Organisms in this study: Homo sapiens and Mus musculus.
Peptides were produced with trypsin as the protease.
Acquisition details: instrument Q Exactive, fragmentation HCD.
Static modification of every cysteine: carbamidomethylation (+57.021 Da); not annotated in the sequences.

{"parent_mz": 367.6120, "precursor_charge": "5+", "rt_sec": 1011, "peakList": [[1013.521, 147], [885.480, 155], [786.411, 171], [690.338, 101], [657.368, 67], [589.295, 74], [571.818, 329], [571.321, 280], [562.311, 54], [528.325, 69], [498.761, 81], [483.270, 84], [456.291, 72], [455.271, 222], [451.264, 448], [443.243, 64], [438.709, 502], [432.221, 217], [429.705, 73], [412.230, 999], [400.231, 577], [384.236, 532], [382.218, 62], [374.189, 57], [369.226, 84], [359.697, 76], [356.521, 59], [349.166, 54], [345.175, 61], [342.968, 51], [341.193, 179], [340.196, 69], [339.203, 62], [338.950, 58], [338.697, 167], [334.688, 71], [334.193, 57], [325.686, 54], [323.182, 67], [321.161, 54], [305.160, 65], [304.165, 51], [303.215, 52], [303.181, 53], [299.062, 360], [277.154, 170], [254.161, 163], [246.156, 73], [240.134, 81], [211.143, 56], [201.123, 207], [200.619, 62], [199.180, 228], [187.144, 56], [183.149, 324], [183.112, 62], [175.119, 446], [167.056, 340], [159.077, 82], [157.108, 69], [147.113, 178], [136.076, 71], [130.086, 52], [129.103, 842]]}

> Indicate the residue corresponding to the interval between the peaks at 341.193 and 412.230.
Subtraction gives 71.037, which matches the residue mass of alanine (A) (71.037).

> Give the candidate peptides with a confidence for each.
RPSAAPIKQVEEKPQR
Match probability: 99%
Runners-up: none

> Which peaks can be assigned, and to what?
157.108: y1-H2O, 159.077: internal SA, 175.119: y1, 183.149: internal PI-CO, 200.619: y3++, 211.143: internal PI, 240.134: internal AAP, 254.161: b2, 303.181: y2, 323.182: b3-H2O, 338.697: b7-NH3++, 341.193: b3, 382.218: y3-H2O, 384.236: a4, 400.231: y3, 412.230: b4, 443.243: y7++, 451.264: y11+++, 455.271: a5, 483.270: b5, 498.761: y8-NH3++, 528.325: y4, 562.311: b6-H2O, 571.321: y9++, 571.818: y9++ iso1, 657.368: y5, 786.411: y6, 885.480: y7

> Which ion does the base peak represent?
The signal at m/z 412.230 is annotated b4: the first 4 residues (RPSA), charge 1+.

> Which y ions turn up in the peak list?
y1, y2, y3, y4, y5, y6, y7, y9 and y11.

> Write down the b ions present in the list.
b2, b3, b4 and b5.